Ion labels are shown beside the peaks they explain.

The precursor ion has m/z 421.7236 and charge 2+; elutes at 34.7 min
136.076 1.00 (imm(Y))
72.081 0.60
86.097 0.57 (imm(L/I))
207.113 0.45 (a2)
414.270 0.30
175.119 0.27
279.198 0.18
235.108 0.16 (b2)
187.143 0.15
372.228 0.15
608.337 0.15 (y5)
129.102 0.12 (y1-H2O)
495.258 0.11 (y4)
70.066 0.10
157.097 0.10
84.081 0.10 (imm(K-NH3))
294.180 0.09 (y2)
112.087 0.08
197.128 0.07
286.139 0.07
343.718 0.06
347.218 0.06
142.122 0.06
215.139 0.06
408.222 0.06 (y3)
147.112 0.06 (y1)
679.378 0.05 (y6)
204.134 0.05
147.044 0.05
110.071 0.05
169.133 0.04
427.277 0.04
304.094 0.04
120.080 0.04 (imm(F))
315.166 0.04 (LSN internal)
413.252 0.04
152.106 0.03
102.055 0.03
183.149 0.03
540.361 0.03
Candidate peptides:
1. YALSNFK - 0.99
Mods: none
Molecular formula: C40H59N9O11
Calculated monoisotopic mass: 841.4334 Da
Mass error: -0.9 ppm

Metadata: Source organism: Maribacter sp. MAR_2009_72. Digested with trypsin. The peptide ions were fragmented by HCD; the mass spectrometer was Q Exactive HF.